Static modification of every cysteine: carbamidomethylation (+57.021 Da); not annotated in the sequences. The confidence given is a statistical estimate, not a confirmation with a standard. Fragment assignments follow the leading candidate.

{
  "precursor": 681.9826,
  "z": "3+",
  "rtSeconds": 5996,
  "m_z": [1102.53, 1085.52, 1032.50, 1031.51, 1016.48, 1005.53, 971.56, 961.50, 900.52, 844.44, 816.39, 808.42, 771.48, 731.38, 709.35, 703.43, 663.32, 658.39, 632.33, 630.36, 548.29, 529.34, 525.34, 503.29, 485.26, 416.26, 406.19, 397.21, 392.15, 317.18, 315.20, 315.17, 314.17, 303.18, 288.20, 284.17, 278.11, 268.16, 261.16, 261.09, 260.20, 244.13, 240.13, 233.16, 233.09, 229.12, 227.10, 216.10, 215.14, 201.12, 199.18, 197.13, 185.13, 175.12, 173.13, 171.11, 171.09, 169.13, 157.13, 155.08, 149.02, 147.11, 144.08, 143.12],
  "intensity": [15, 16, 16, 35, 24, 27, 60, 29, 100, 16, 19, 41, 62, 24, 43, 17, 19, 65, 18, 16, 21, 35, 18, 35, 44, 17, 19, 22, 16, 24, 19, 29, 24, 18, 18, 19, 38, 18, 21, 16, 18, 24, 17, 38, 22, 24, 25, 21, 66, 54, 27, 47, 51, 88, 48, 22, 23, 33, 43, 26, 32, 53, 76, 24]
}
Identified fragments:
175.12	y(1)
288.20	y(2)
630.36	y(5)
278.11	b(2)
392.15	b(3)
261.09	b(2)-NH3
Possible sequences:
- YNNVFSYTSNSHDNLLR, 90%
Elemental formula: C89H130N26O30
Precursor mass error: -9.1 ppm
Explained intensity: 9%
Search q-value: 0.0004
Source protein: Edp1-related (A0A3Q0KUA7)
Residues: 152-168
Species: Schistosoma mansoni
Observed mass: 2042.926 Da
Residues whose order the peaks leave open: Y1-N2, V4-H12, D13-L15

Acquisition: Sample source (organism): Schistosoma mansoni. The sample: material: male posterior third (back end); time: adult, 45 days after mouse infection; sex: male. Proteins were subjected to digestion with trypsin.